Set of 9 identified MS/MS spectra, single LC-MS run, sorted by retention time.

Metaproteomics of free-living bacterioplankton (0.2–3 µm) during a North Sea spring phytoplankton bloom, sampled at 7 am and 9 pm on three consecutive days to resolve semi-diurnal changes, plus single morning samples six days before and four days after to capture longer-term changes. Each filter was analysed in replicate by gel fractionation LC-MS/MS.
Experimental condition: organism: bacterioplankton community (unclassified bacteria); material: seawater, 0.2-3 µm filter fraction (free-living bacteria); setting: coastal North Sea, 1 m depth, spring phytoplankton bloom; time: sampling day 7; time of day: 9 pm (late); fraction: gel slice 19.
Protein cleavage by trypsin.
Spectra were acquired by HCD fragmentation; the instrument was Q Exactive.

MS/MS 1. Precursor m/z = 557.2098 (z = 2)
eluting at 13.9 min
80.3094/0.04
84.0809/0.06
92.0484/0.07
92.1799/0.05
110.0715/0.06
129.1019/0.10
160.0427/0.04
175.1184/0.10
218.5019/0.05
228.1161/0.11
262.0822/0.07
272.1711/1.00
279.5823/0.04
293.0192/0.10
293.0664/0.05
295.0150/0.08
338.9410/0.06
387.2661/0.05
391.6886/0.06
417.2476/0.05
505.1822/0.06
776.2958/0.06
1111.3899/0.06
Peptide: NM[Oxidation]M[Oxidation]C[Carbamidomethyl]ASDPR
Certainty: very likely, 90%
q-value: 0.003
Fragment assignments: 175.12: y1; 262.08: b2; 272.17: y2

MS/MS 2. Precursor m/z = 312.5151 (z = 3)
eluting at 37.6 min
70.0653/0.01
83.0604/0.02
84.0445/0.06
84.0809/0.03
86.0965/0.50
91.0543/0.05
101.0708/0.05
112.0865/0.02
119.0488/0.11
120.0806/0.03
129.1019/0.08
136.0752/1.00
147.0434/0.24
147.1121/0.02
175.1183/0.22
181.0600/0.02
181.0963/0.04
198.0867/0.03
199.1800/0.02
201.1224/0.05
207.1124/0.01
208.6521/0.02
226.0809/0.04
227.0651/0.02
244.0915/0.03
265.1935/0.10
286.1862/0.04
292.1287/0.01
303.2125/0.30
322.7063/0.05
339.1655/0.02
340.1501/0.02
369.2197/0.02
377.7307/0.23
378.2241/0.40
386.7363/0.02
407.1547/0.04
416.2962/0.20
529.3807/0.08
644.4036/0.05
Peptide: YQDLIKR
Certainty: near certain, 99%
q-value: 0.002
Fragment assignments: 84.04: imm. Q-NH3; 84.08: imm. K-NH3; 86.10: imm. L/I; 101.07: imm. Q; 112.09: imm. R-NH3; 136.08: imm. Y; 175.12: y1; 208.65: y3 2+; 244.09: int QD; 265.19: y4 2+; 286.19: y2-NH3; 292.13: b2; 303.21: y2; 322.71: y5 2+; 377.73: y6-H2O 2+; 378.22: y6-NH3 2+; 386.74: y6 2+; 407.15: b3; 416.30: y3; 529.38: y4; 644.40: y5

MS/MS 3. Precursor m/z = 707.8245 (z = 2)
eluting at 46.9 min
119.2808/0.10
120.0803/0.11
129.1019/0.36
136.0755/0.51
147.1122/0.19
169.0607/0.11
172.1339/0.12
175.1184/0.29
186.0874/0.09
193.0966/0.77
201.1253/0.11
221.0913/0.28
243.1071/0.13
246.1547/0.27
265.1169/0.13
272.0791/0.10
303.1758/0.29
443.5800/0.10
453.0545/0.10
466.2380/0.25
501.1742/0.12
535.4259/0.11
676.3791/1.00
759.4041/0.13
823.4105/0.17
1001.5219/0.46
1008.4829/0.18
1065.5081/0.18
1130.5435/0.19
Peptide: GYEGGQM[Oxidation]PLYQR
Certainty: near certain, 99%
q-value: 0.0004
Fragment assignments: 136.08: imm. Y; 175.12: y1; 186.09: int GQ; 193.10: a2; 221.09: b2; 243.11: int GGQ; 303.18: y2; 466.24: y3; 676.38: y5; 823.41: y6; 1008.48: y8; 1065.51: y9

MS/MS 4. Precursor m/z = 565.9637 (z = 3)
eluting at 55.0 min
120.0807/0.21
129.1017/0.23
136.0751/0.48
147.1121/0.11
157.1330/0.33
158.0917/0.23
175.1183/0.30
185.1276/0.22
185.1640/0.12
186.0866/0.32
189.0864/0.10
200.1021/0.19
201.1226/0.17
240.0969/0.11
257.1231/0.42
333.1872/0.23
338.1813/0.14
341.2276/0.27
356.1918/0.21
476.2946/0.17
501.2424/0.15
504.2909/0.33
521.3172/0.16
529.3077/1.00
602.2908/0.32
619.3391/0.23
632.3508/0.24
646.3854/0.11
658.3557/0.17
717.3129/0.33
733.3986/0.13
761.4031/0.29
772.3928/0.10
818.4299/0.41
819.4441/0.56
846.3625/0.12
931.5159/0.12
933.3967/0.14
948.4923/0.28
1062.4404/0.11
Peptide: NAAVILNNNNEPVGTR
Certainty: near certain, 99%
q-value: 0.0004
Fragment assignments: 158.09: a2; 175.12: y1; 186.09: b2; 240.10: b3-NH3; 257.12: b3; 333.19: y3; 338.18: b4-H2O; 356.19: b4; 529.31: y5; 658.36: y6; 772.39: y7

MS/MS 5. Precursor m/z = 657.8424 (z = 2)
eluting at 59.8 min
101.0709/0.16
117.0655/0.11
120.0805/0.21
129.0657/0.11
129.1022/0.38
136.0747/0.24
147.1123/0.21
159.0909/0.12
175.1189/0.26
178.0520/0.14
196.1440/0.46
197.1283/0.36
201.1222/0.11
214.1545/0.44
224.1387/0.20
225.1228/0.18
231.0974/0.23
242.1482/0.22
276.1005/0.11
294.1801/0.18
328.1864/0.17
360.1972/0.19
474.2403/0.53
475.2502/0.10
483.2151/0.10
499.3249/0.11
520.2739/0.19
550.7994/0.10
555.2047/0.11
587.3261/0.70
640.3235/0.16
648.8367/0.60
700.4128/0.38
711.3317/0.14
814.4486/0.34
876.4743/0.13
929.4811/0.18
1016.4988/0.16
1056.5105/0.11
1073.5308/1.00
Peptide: QLGSDNLLNNAR
Certainty: near certain, 99%
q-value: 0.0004
Fragment assignments: 101.07: a1; 175.12: y1; 214.15: a2; 224.14: b2-H2O; 225.12: b2-NH3; 242.15: b2; 360.20: y3; 474.24: y4; 483.22: b5-H2O; 587.33: y5; 648.84: precursor-H2O 2+; 700.41: y6; 711.33: b7-NH3; 814.45: y7; 929.48: y8; 1016.50: y9; 1056.51: y10-NH3; 1073.53: y10

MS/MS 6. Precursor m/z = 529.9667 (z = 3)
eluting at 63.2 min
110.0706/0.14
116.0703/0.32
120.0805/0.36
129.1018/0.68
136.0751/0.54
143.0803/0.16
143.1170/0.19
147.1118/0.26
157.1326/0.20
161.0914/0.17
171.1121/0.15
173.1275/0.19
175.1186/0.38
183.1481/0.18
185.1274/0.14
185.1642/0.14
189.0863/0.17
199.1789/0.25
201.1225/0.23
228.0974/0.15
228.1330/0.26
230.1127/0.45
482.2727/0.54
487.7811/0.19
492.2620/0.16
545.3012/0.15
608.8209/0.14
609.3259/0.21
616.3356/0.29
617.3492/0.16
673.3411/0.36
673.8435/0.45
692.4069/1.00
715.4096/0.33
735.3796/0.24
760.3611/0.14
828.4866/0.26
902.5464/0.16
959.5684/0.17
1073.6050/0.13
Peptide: STGAVVNGPIPLPTHK
Certainty: very likely, 90%
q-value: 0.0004
Fragment assignments: 110.07: imm. H; 129.10: y1-H2O; 147.11: y1; 161.09: a2; 189.09: b2; 228.10: b3-H2O; 228.13: int GAV; 230.11: int TGA; 482.27: y4; 692.41: y6; 902.55: y8; 959.57: y9; 1073.61: y10

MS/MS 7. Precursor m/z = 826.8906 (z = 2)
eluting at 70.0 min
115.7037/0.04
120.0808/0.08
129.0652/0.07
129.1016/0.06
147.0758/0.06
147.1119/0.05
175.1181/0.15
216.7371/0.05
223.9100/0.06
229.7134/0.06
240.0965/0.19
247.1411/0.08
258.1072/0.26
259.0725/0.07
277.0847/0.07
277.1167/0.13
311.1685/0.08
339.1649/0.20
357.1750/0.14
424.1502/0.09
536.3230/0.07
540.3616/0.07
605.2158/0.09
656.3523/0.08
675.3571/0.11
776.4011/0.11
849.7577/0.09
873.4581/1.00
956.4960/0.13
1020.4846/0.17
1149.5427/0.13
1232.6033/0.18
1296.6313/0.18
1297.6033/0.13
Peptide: EQVFEM[Oxidation]PTGGAAIMR
Certainty: near certain, 99%
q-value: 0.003
Fragment assignments: 120.08: imm. F; 129.07: int GA; 175.12: y1; 240.10: b2-H2O; 247.14: int VF; 258.11: b2; 259.07: int EM[Oxidation]-H2O; 277.08: int EM[Oxidation]; 277.12: int FE; 339.16: b3-H2O; 357.18: b3; 424.15: int FEM[Oxidation]; 675.36: y7; 776.40: y8; 873.46: y9; 956.50: y10-CH4SO; 1020.48: y10; 1149.54: y11; 1232.60: y12-CH4SO

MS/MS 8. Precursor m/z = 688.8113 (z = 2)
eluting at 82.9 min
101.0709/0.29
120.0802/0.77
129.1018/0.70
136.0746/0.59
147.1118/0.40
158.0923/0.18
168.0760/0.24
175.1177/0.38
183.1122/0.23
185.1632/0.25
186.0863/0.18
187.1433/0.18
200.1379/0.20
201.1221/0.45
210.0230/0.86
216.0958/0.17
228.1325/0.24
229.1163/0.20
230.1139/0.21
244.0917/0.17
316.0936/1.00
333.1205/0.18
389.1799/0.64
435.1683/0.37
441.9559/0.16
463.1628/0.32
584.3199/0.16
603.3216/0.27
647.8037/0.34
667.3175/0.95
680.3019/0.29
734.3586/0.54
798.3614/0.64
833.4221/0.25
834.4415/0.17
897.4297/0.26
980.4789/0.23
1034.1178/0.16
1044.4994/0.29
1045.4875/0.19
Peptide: QGM[Oxidation]FVMPFM[Oxidation]TR
Certainty: near certain, 98%
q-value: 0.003
Fragment assignments: 101.07: a1; 120.08: imm. F; 158.09: a2; 168.08: b2-H2O; 175.12: y1; 186.09: b2; 316.09: b3-NH3; 333.12: b3; 463.16: b4-NH3; 603.32: y5-CH4SO; 667.32: y5; 680.30: precursor-NH3 2+; 734.36: y6-CH4SO; 798.36: y6; 897.43: y7; 1044.50: y8

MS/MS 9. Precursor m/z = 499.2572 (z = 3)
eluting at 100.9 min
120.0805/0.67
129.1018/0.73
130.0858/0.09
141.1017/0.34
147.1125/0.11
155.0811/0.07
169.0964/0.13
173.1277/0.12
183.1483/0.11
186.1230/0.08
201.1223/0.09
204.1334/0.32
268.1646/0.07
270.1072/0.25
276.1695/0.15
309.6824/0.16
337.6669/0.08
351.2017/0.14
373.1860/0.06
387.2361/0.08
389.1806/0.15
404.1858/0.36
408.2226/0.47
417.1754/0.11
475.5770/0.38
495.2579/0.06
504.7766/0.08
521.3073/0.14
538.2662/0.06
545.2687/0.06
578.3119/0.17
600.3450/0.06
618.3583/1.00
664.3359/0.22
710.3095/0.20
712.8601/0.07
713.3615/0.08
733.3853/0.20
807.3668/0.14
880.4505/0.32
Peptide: APGDFKFDPLGFGK
Certainty: near certain, 99%
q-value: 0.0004
Fragment assignments: 120.08: imm. F; 129.10: y1-H2O; 130.09: y1-NH3; 141.10: a2; 147.11: y1; 155.08: int PG; 169.10: b2; 186.12: y2-H2O; 204.13: y2; 268.16: int PLG; 270.11: int PGD; 276.17: int FK; 309.68: y6 2+; 351.20: y3; 373.19: b7-H2O 2+; 408.22: y4; 417.18: int PGDF; 475.58: y13 3+; 504.78: y9 2+; 521.31: y5; 538.27: int DFKF; 545.27: int PGDFK; 578.31: y10 2+; 618.36: y6; 664.34: y12 2+; 712.86: y13 2+; 713.36: y13 2+ M+1; 733.39: y7; 880.45: y8